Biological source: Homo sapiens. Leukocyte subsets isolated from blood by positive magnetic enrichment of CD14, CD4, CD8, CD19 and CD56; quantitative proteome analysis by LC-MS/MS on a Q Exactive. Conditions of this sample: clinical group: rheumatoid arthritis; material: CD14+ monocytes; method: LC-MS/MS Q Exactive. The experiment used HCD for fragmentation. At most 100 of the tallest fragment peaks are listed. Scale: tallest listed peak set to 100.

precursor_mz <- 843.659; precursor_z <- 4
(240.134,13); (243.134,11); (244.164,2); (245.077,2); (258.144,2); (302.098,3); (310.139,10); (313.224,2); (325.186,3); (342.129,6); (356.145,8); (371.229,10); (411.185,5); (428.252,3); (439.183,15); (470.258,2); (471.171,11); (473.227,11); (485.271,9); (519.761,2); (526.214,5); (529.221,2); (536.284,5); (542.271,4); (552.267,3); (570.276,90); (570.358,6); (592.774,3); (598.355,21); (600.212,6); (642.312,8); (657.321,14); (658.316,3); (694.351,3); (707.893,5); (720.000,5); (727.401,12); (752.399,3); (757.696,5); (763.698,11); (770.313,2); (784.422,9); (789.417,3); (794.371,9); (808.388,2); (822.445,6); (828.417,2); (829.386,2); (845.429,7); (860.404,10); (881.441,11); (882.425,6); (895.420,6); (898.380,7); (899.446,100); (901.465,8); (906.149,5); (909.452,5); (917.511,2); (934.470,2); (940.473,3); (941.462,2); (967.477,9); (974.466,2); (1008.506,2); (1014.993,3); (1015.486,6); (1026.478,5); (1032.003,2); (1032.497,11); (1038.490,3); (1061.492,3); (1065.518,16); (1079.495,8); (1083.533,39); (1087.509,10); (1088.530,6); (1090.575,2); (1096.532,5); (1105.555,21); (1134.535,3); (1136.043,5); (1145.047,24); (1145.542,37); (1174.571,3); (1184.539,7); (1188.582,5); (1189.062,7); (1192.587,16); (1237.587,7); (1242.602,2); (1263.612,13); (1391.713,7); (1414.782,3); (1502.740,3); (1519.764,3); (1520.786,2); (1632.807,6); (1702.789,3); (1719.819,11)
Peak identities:
473.227 y4
570.276 y5
657.321 y6
794.371 y7
895.420 y8
1008.506 y9
1105.555 y10
1192.587 y11
1263.612 y12
1391.713 y13
1519.764 y14
845.429 y16^2+
967.477 y18^2+
1032.003 y19^2+
1096.532 y20^2+
1145.047 y21^2+
763.698 y21^3+
1188.582 y22^2+
882.425 y25^3+
258.144 b2
371.229 b3
428.252 b4
485.271 b5
598.355 b6
727.401 b7
784.422 b8
899.446 b9
1083.533 b11
542.271 b11^2+
243.134 y2-18
552.267 y5-18
1174.571 y11-18
1502.740 y14-17
901.465 y17-17^2+
1087.509 y20-18^2+
1136.043 y21-18^2+
240.134 b2-18
881.441 b9-18
1065.518 b11-18
570.358 a6
245.077 int ED
302.098 int EGD
310.139 int PPD
342.129 int PDE
356.145 int PEE
411.185 int PSPE
439.183 int PPDE
471.171 int PEED
536.284 int PLTHS
600.212 int PEEDE
1145.542 y21^2+ isotope
Candidates:
  KELGGLEGDPSPEEDEGIQKASPLTHSPPDEL: 99%
Modified residues: none
Elemental formula: C144H227N37O56
Calculated mass: 3370.6052 Da
Intensity explained: 76%
Protein: Protein canopy homolog 3 (CNPY3, Q9BT09)
Residues: 247-278
Protein's organism: Homo sapiens
Measured neutral mass: 3370.607 Da
Stretches of unproven order: K1-E2, D15-E16, G17-I18, P29-L32